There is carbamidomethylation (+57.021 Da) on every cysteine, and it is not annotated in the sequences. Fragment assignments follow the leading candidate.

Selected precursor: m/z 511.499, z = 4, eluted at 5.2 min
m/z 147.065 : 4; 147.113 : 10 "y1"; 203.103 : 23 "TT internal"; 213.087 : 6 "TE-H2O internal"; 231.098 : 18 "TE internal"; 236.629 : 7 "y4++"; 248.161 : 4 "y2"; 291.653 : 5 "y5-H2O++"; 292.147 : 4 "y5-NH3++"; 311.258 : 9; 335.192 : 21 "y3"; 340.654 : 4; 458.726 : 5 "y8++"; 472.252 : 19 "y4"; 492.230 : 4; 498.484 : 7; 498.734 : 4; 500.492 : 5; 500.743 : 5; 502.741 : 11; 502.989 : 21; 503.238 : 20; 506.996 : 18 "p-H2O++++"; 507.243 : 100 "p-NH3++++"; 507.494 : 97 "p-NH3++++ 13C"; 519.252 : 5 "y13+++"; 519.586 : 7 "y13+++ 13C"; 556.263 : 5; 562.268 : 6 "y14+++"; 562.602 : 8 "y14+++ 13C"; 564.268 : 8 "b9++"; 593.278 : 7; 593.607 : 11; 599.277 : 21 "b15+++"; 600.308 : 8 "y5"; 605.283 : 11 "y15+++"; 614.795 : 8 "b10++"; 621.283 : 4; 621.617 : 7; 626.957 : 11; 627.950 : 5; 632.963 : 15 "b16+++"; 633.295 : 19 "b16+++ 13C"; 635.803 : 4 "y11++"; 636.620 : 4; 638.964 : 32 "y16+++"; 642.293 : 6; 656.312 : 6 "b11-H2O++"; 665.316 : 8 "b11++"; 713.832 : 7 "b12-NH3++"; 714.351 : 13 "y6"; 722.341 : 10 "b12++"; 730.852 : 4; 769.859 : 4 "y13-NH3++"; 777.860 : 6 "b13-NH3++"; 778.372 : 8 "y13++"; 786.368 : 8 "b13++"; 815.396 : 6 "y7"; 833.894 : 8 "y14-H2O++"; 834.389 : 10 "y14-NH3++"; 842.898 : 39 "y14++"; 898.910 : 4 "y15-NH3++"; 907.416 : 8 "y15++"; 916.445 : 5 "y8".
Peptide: KTEEERPQETTNQHSTK [99%]
PTMs: none; Theoretical neutral mass: 2041.9665 Da; Share of listed intensity explained: 80%; Bonds covered: 13 of 16; Source protein: Pre-mRNA cleavage complex 2 protein Pcf11 (PCF11, O94913); Position in protein: 560-576; Species: Homo sapiens; Observed mass: 2041.967 Da; Stretches of unproven order: E5-R6, P7-E9

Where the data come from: Source species: Homo sapiens. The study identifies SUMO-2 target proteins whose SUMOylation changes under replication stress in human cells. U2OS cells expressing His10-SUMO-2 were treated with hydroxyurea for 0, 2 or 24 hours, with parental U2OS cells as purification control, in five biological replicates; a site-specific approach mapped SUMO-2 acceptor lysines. Sample details: strain: U2OS; treatment: hydroxyurea; time: 2 h; extract: His10-SUMO-2 conjugate purification (denaturing). The protease used was trypsin. Fragmentation by HCD.